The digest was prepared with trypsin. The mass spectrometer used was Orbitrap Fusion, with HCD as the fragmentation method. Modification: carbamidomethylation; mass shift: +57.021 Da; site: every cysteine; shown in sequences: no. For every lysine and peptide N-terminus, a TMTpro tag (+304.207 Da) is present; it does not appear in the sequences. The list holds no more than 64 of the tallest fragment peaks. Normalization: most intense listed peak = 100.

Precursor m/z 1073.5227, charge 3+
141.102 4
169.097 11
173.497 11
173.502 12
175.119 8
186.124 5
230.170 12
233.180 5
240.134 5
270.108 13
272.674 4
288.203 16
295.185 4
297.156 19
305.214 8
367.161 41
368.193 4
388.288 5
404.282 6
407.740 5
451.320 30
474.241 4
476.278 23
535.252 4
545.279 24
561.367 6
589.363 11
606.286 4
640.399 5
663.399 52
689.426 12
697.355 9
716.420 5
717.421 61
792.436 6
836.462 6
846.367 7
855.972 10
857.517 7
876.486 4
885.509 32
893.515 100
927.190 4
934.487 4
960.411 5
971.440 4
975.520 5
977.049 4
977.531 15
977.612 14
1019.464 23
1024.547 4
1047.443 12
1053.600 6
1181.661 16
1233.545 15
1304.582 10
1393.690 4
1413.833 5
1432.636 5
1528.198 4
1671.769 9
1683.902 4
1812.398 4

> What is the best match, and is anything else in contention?
GNLQPAPAQPPGDPAAQASVSNGEDAGGGAGR
Estimated confidence: good
Competing matches: none

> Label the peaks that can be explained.
175.119: y1+, 474.241: y6+, 545.279: y7+, 846.367: y10+, 960.411: y11+, 1047.443: y12+, 1233.545: y14+, 1304.582: y15+, 1432.636: y16+, 1671.769: y19+, 1019.464: y23++, 476.278: b2+, 589.363: b3+, 717.421: b4+, 885.509: b6+, 1053.600: b8+, 1181.661: b9+, 561.367: a3+, 689.426: a4+, 857.517: a6+, 240.134: int(APA), 270.108: int(PGD), 297.156: int(QPA), 367.161: int(PPGD), 368.193: int(APAQ), 535.252: int(PPGDPA), 305.214: whole tag

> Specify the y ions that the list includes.
y1, y6, y7, y10, y11, y12, y14, y15, y16, y19 and y23.